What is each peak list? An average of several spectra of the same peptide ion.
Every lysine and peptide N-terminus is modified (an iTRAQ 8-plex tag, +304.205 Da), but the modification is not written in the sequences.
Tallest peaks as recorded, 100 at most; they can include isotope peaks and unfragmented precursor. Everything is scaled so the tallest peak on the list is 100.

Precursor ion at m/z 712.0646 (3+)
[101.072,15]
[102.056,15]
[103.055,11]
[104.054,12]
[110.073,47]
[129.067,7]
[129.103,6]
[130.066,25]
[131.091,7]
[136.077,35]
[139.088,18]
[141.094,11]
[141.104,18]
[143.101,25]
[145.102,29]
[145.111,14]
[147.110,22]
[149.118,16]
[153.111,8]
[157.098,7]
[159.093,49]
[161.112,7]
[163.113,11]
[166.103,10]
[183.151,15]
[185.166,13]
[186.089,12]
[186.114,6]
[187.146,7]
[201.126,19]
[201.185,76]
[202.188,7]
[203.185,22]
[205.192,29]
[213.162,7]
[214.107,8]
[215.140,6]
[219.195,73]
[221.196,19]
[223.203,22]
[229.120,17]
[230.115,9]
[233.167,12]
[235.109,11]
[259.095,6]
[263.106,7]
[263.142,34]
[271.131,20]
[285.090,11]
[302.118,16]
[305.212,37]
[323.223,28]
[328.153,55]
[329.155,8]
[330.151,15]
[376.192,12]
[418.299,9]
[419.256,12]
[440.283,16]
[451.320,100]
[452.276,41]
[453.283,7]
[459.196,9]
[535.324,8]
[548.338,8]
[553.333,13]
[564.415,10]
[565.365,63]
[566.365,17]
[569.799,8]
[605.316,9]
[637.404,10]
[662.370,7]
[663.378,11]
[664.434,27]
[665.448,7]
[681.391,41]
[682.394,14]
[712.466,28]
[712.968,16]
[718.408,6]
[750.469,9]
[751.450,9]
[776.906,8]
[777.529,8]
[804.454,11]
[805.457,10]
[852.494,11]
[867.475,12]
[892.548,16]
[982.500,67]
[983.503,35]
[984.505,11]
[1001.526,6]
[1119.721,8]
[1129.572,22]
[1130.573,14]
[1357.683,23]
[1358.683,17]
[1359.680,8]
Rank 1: FTQWDFIDLVNK
Posterior probability: 99%
Molecular formula: C87[13C]14H152N22[15N]2O26; Explained intensity: 35%; Taxon: Escherichia coli
Annotated peaks: 451.320 y1, 565.365 y2, 664.434 y3, 892.548 y5, 553.333 b2, 681.391 b3, 867.475 b4, 982.500 b5, 1129.572 b6, 1357.683 b8, 548.338 y2-NH3, 718.408 y9-H2O^2, 535.324 b2-H2O, 663.378 b3-H2O, 376.192 DFI internal, 101.072 imm. Q, 159.093 imm. W, 305.212 intact tag, 566.365 y2 isotope, 665.448 y3 isotope, 682.394 b3 isotope, 983.503 b5 isotope, 984.505 b5 2nd isotope, 1130.573 b6 isotope, 1358.683 b8 isotope, 1359.680 b8 2nd isotope

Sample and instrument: The sample was taken from Escherichia coli. Fragmentation used: HCD.